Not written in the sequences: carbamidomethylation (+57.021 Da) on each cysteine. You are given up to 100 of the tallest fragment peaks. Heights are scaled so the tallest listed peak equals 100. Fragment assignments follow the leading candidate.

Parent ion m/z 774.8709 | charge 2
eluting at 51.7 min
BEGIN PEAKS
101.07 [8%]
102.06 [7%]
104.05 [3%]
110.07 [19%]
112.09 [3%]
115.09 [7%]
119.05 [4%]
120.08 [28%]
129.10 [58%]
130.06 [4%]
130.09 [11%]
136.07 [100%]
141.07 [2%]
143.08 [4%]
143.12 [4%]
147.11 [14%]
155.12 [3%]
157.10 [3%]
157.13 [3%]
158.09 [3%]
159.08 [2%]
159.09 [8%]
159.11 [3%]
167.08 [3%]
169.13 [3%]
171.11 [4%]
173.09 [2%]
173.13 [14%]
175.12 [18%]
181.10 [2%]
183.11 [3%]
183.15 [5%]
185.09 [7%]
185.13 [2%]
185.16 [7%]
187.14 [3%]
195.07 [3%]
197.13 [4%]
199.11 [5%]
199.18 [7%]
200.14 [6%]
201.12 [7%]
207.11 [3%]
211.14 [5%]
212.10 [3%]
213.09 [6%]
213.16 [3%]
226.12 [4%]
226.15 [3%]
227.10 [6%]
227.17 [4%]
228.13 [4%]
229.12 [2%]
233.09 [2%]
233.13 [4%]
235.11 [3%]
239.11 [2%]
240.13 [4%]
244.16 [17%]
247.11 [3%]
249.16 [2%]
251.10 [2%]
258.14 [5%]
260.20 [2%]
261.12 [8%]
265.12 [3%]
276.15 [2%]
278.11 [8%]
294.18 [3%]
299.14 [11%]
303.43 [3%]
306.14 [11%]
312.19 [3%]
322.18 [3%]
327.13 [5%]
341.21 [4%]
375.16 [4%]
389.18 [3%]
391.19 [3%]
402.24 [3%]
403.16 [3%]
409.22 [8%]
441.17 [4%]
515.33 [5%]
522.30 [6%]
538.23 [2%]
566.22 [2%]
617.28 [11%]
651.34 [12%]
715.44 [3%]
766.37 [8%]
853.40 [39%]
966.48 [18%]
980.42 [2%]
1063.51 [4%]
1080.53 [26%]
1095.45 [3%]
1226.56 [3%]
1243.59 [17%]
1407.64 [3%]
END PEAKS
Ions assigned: 102.06 [immonium E], 112.09 [immonium R-NH3], 115.09 [a2+], 120.08 [immonium F], 136.07 [immonium Y], 143.08 [b2+], 158.09 [y1-NH3+], 173.13 [internal LS-CO], 175.12 [y1+], 183.11 [internal LS-H2O], 200.14 [internal NL-CO], 201.12 [internal LS], 207.11 [internal AY-CO], 228.13 [internal NL], 235.11 [internal AY], 278.11 [internal YN], 299.14 [internal YY-CO], 306.14 [b3+], 322.18 [y2+], 327.13 [internal YY], 391.19 [internal YNL], 409.22 [y3+], 441.17 [internal YYN], 522.30 [y4+], 566.22 [b5-NH3+], 651.34 [y5+], 766.37 [y6+], 853.40 [y7+], 966.48 [y8+], 1063.51 [y9-NH3+], 1080.53 [y9+], 1226.56 [y10-NH3+], 1243.59 [y10+]
Best candidate: AAYYNLSDEISFR (99%)
Precursor mass error: +1.0 ppm
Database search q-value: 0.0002
Observed mass: 1547.727 Da
Residues whose order the peaks leave open: none

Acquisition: Digestion enzyme: trypsin. Acquisition instrument: Q Exactive HF-X.